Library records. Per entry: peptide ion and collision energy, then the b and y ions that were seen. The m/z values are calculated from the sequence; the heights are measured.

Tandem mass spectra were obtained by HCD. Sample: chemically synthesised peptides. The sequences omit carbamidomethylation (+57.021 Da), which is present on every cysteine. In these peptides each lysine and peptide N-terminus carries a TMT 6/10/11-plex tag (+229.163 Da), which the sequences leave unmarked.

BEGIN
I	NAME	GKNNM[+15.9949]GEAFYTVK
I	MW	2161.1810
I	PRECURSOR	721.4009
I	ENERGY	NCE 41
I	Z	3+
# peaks
287.1917,5 <b1>
322.7284,3 <b2++>
376.2757,100 <y1>
379.7499,11 <b3++>
436.7714,42 <b4++>
475.3441,56 <y2>
510.2891,5 <b5++>
538.7998,4 <b6++>
572.3160,5 <y8++>
576.3918,78 <y3>
603.3211,24 <b7++>
638.8397,15 <b8++>
644.4496,4 <b2>
712.3738,10 <b9++>
739.4551,57 <y4>
758.4925,8 <b3>
793.9055,4 <b10++>
872.5354,13 <b4>
886.5236,30 <y5>
957.5607,28 <y6>
1086.6033,5 <y7>
1143.6248,16 <y8>
1205.6349,4 <b7>
END

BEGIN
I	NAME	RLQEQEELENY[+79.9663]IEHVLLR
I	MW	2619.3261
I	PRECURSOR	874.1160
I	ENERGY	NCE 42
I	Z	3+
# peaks
175.1190,61 <y1>
193.6393,5 <b1++>
288.2030,20 <y2>
314.2106,6 <b3++>
319.2108,11 <y5++>
378.7319,26 <b4++>
383.7321,3 <y6++>
386.2713,15 <b1>
401.2871,39 <y3>
442.7612,30 <b5++>
499.3554,7 <b2>
500.3555,35 <y4>
507.2825,54 <b6++>
571.8038,100 <b7++>
627.4139,7 <b3>
628.3458,21 <b8++>
637.4144,49 <y5>
692.8671,31 <b9++>
749.8886,30 <b10++>
756.4565,14 <b4>
766.4570,41 <y6>
871.4034,12 <b11++>
879.5411,20 <y7>
884.5151,8 <b5>
992.4667,4 <b13++>
1013.5577,18 <b6>
1122.5707,8 <y8>
1142.6003,20 <b7>
1236.6136,8 <y9>
1255.6843,4 <b8>
1384.7269,8 <b9>
1478.7404,4 <y11>
END

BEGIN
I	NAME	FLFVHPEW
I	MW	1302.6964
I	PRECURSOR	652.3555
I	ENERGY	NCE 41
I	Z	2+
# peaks
205.0972,4 <y1>
334.1397,2 <y2>
377.2386,23 <b1>
431.1925,7 <y3>
437.2628,2 <b5++>
490.3227,51 <b2>
637.3911,100 <b3>
736.4595,48 <b4>
873.5184,3 <b5>
END

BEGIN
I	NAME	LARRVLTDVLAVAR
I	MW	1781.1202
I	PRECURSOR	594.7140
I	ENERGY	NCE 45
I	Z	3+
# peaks
175.1190,100 <y1>
246.1561,6 <y2>
343.2543,21 <b1>
345.2245,4 <y3>
414.2914,9 <b2>
416.2616,15 <y4>
520.3505,6 <b7++>
529.3456,18 <y5>
577.8640,65 <b8++>
606.8748,5 <y11++>
627.3982,20 <b9++>
628.4141,39 <y6>
683.9402,20 <b10++>
719.4588,10 <b11++>
743.4410,10 <y7>
844.4887,14 <y8>
957.5728,10 <y9>
1056.6411,6 <y10>
END

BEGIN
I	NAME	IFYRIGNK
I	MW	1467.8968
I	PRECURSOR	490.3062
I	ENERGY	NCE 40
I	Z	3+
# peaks
343.2543,63 <b1>
376.2757,36 <y1>
405.2472,20 <b4++>
408.7663,3 <y5++>
547.3401,100 <y3>
563.8322,27 <y7++>
653.3860,29 <b3>
660.4242,43 <y4>
809.4871,2 <b4>
979.5886,2 <y6>
1093.6356,1 <b7>
1126.6571,4 <y7>
END

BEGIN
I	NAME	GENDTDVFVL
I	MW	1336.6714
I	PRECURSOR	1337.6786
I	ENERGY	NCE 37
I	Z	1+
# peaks
287.1917,6 <b1>
416.2343,13 <b2>
530.2772,8 <b3>
645.3041,41 <b4>
746.3518,5 <b5>
861.3788,100 <b6>
960.4471,18 <b7>
1107.5156,9 <b8>
1206.5840,1 <b9>
END

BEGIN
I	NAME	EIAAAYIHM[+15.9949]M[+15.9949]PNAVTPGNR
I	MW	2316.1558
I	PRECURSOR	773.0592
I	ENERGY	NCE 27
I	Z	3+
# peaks
175.1190,10 <y1>
346.1833,2 <y3>
359.2128,11 <b1>
443.2361,65 <y4>
463.2462,7 <y9++>
472.2969,8 <b2>
543.3340,5 <b3>
544.2838,32 <y5>
549.8109,77 <b8++>
610.2816,9 <y11++>
614.3711,9 <b4>
623.3286,73 <b9++>
643.3522,12 <y6>
678.8110,35 <y12++>
685.4082,37 <b5>
696.8463,59 <b10++>
714.3893,10 <y7>
735.3530,8 <y13++>
802.3942,8 <b12++>
816.8847,3 <y14++>
828.4323,6 <y8>
837.9127,11 <b13++>
848.4716,61 <b6>
887.4469,13 <b14++>
923.4404,3 <y17++>
925.4850,100 <y9>
937.9708,11 <b15++>
961.5556,68 <b7>
1072.5204,17 <y10>
1098.6145,8 <b8>
1219.5558,7 <y11>
END